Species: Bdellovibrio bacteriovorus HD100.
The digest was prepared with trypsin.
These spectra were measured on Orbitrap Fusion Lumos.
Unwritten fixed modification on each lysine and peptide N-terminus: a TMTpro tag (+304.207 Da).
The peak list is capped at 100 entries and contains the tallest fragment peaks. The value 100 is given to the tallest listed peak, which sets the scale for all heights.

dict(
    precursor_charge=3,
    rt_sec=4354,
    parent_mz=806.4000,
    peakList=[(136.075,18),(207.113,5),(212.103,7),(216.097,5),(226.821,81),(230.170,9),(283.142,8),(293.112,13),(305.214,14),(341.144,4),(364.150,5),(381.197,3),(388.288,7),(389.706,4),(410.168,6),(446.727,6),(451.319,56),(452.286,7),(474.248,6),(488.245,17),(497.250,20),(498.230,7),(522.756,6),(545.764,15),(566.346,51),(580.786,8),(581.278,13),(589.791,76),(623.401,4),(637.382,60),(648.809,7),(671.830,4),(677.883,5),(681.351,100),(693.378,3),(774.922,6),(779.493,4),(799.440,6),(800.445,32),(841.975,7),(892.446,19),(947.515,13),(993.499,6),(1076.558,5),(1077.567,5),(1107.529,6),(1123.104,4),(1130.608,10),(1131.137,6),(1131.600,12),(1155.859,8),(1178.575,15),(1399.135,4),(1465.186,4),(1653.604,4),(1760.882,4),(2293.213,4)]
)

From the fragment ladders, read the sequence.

In neutral form, the 3+ precursor at m/z 806.4000 has a mass of 2416.178 Da.

y series from the C-terminal end, starting value H2O + H+ (19.018):
y1 451.319: +432.301 = K(+304.21)
y2 566.346: +115.027 = D
y3 637.382: +71.036 = A
y4 800.445: +163.063 = Y
y5 947.515: +147.070 = F
y6 1076.558: +129.043 = E
From the last y ion to the whole peptide (MH+): 1340.63 = an unread stretch

b series, read from the N-terminus, beginning at a proton (1.007):
b1 452.286: +451.279 = F with the terminal +304.21
b3 681.351: +229.065 = possibly D + N (order not shown)
b5 892.446: +211.095 = possibly N + P (order not shown)
b6 993.499: +101.053 = T
b7 1107.529: +114.030 = N
b8 1178.575: +71.046 = A

b 1178.575 plus y 1076.558 differs from the neutral mass plus two protons by 163.06 = Y

So far the sequence reads F[gap 229.065][gap 211.095]TNAYEFYADK, with masses in place of the unread parts.

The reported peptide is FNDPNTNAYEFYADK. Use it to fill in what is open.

ND weighs 229.070, for the gap of 229.065.
PN weighs 211.096, for the gap of 211.095.
Whole peptide: calculated 2416.183 Da, measured 2416.178.

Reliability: 99%
Assigned peaks: 451.319 is y1, 566.346 is y2, 637.382 is y3, 800.445 is y4, 947.515 is y5, 1076.558 is y6, 452.286 is b1, 681.351 is b3, 892.446 is b5, 993.499 is b6, 1107.529 is b7, 1178.575 is b8, 212.103 is internal PN, 216.097 is internal NT, 293.112 is internal YE, 364.150 is internal AYE, 498.230 is internal PNTNA, 136.075 is imm Y, 305.214 is intact tag, 1077.567 is y6 iso1